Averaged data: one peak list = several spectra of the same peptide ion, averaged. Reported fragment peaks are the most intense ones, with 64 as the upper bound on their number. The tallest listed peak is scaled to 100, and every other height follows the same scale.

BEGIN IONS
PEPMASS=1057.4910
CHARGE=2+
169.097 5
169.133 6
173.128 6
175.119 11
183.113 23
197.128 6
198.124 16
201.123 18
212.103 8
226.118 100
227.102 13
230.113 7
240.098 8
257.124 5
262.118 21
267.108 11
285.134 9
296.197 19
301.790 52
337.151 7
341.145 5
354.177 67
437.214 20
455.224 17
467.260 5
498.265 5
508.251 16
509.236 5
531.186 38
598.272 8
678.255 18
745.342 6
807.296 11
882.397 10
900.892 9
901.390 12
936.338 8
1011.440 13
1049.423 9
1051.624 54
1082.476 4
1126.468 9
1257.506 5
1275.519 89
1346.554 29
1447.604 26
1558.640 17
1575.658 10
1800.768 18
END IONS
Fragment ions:
m/z 173.128: a(2)
m/z 183.113: b(2)-H2O
m/z 201.123: b(2)
m/z 296.197: b(3)-H2O
m/z 354.177: internal-PQQ
m/z 455.224: internal-PQQT
m/z 467.260: internal-LPQQ
m/z 531.186: y(4)
m/z 598.272: internal-PELEE
m/z 678.255: y(5)
m/z 745.342: internal-PELEEF
m/z 807.296: y(6)
m/z 900.892: y(15)++
m/z 901.390: y(15)++ M+1
m/z 936.338: y(7)
m/z 1049.423: y(8)
m/z 1257.506: y(10)-H2O
m/z 1275.519: y(10)
m/z 1346.554: y(11)
m/z 1447.604: y(12)
m/z 1558.640: y(13)-NH3
m/z 1575.658: y(13)
m/z 1800.768: y(15)
Peptide candidates:
1) VTLPQQTAPELEEFHEDM, 99%
Mods: none
Molecular formula: C92H140N22O33S
Cleavages seen: 11 of 17
Species: Escherichia coli
Order taken from the database: V1-T2, P4-Q5, P9-E10, H15-M18

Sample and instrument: Sample from Escherichia coli. For these spectra the fragmentation method was HCD.